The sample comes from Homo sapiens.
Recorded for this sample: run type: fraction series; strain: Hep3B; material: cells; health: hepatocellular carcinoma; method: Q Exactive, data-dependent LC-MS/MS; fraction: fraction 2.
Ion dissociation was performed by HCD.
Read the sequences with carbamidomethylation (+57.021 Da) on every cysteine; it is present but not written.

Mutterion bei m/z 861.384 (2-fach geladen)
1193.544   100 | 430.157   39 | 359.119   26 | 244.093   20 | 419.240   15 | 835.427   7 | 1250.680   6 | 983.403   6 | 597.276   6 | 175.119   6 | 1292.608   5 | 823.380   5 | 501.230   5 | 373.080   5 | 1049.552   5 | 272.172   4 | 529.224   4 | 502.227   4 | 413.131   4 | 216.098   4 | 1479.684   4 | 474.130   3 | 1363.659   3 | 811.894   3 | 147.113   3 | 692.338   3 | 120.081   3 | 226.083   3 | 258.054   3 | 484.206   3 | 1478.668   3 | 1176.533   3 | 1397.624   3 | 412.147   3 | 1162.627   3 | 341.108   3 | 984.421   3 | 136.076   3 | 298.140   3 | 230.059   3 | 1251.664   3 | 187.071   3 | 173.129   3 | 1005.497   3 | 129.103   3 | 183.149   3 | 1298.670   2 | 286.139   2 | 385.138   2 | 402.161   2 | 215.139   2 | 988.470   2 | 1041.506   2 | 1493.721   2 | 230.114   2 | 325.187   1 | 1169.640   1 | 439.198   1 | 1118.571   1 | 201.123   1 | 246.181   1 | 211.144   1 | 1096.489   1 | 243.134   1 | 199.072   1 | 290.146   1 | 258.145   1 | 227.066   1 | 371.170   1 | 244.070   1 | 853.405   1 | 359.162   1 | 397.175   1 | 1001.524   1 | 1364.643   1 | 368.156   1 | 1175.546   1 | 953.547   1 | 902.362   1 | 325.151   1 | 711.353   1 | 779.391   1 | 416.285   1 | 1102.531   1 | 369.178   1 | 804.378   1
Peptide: NEDAVPLCMSADFPR
ID confidence: very high
Mods: only the fixed ones | Molecular formula: C72H112N20O25S2 | Cleavages seen: 11 of 14 | Species: Homo sapiens
What each peak is: 175.119 = y1+, 272.172 = y2+, 419.240 = y3+, 692.338 = y6+, 823.380 = y7+, 983.403 = y8+, 1096.489 = y9+, 1193.544 = y10+, 597.276 = y10++, 1292.608 = y11+, 1363.659 = y12+, 1478.668 = y13+, 244.093 = b2+, 359.119 = b3+, 430.157 = b4+, 529.224 = b5+, 1175.546 = y10-H2O+, 1176.533 = y10-NH3+, 226.083 = b2-H2O+, 227.066 = b2-NH3+, 341.108 = b3-H2O+, 412.147 = b4-H2O+, 413.131 = b4-NH3+, 216.098 = a2+, 402.161 = a4+, 501.230 = a5+, 183.149 = internal-PL-CO, 187.071 = internal-DA, 211.144 = internal-PL, 286.139 = internal-DAV, 120.081 = F immonium, 1479.684 = y13+ 13C